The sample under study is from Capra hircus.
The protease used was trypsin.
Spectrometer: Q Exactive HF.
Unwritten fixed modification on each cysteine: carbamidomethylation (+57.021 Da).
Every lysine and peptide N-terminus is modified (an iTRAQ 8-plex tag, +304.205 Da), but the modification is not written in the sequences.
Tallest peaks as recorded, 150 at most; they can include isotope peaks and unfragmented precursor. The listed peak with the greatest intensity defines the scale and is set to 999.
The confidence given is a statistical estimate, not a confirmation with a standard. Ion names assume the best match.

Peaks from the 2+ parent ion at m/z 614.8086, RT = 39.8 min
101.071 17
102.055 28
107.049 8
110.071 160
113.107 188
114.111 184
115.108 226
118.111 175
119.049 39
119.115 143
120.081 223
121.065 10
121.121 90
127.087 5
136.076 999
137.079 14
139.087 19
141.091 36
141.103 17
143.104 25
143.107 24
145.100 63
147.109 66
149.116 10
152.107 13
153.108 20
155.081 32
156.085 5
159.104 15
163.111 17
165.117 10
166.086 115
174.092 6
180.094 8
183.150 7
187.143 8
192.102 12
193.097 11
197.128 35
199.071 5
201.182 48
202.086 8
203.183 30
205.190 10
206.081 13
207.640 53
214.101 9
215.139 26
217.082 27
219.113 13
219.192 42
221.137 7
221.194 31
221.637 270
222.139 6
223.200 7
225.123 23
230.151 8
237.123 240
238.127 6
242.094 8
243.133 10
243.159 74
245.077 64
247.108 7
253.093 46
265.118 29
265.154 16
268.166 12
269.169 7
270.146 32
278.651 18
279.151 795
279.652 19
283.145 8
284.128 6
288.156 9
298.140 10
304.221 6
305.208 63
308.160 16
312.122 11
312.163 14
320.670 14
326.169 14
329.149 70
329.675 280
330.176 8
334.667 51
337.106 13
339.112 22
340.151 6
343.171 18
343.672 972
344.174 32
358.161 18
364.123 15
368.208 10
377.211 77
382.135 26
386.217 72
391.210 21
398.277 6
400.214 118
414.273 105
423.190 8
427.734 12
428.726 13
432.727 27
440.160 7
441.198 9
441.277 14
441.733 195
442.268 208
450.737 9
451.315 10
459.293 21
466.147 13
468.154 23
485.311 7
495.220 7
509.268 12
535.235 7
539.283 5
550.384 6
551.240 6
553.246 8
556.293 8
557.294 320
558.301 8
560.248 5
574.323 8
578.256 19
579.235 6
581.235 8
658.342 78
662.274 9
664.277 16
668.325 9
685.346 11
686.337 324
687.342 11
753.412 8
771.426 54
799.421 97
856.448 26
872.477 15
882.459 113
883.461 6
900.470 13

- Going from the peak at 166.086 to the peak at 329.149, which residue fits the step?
  Measured gap 163.063 versus residue mass 163.063: a match to tyrosine (Y).

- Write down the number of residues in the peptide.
  The peptide has 7 residues.

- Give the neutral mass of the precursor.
  1227.603 Da, where the mass equals 2 times (m/z − 1.00728).

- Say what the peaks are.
  - 166.086: y(1)
- 329.149: y(2)
- 442.268: b(1)
- 557.294: b(2)
- 686.337: b(3)
- 799.421: b(4)
- 400.214: b(4) 2+
- 900.470: b(5)
- 450.737: b(5) 2+
- 539.283: b(2)-H2O
- 668.325: b(3)-H2O
- 391.210: b(4)-H2O 2+
- 882.459: b(5)-H2O
- 441.733: b(5)-H2O 2+
- 414.273: a(1)
- 658.342: a(3)
- 771.426: a(4)
- 872.477: a(5)
- 187.143: internal LT-CO
- 197.128: internal LT-H2O
- 215.139: internal LT
- 217.082: internal DE-CO
- 225.123: internal EL-H2O
- 237.123: internal TY-CO
- 243.133: internal EL
- 245.077: internal DE
- 247.108: internal TY-H2O
- 265.118: internal TY
- 340.151: internal DEL-H2O
- 358.161: internal DEL
- 102.055: imm. E
- 110.071: imm. H
- 136.076: imm. Y
- 305.208: intact tag
- 113.107: reporter ion
- 114.111: reporter ion
- 115.108: reporter ion
- 118.111: reporter ion
- 119.115: reporter ion
- 121.121: reporter ion
- 137.079: imm. Y iso1
- 238.127: internal TY-CO iso1
- 558.301: b(2) iso1
- 687.342: b(3) iso1
- 883.461: b(5)-H2O iso1

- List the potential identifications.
  HDELTYF
Probability: 0.98
Not ruled out: none